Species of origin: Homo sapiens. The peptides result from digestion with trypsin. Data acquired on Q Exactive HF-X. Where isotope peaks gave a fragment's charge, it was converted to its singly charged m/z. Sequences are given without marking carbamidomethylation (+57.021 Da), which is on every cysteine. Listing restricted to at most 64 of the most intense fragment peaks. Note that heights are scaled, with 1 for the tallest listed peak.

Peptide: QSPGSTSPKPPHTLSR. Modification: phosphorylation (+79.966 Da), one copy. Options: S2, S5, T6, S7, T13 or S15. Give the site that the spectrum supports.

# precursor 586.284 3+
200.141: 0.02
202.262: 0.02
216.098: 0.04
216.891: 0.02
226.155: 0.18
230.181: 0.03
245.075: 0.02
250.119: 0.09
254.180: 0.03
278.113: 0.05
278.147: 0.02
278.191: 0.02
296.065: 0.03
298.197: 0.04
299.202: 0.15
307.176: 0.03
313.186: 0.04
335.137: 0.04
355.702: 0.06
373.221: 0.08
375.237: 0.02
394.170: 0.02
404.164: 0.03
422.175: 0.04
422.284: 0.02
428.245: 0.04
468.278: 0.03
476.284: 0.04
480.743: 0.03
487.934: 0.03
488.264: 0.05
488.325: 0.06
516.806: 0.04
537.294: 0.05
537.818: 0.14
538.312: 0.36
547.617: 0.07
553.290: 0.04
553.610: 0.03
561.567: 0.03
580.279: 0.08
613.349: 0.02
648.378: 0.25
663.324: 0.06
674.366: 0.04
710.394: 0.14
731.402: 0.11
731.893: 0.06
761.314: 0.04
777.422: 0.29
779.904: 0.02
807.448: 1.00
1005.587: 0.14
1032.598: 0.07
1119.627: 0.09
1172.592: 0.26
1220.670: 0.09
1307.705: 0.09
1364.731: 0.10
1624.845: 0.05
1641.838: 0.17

The modification is assigned to S2: QS(+79.97)PGSTSPKPPHTLSR. Localization to S2 is in line with y14++ at 731.402, y12 at 1307.705 and y13 at 1364.731; localization to S5 is not. There is a fit between y14++ at 731.402, y12 at 1307.705 and y13 at 1364.731 and S2, and none between y14++ at 731.402, y12 at 1307.705 and y13 at 1364.731 and T6. The fragment evidence, y14++ at 731.402, y12 at 1307.705 and y13 at 1364.731, agrees with S2 but not with S7.

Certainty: very strong, 99%
Peak identities: 375.24 is y3 | 476.28 is y4 | 613.35 is y5 | 307.18 is y5++ | 710.39 is y6 | 355.70 is y6++ | 807.45 is y7 | 468.28 is y8++ | 1032.60 is y9 | 516.81 is y9++ | 1119.63 is y10 | 1220.67 is y11 | 1307.71 is y12 | 1364.73 is y13 | 731.40 is y14++ | 487.93 is y14+++ | 296.07 is b2 | 674.37 is y13-NH3++ | 580.28 is p-H2O+++ | 313.19 is int SPK | 488.26 is y14+++ isotope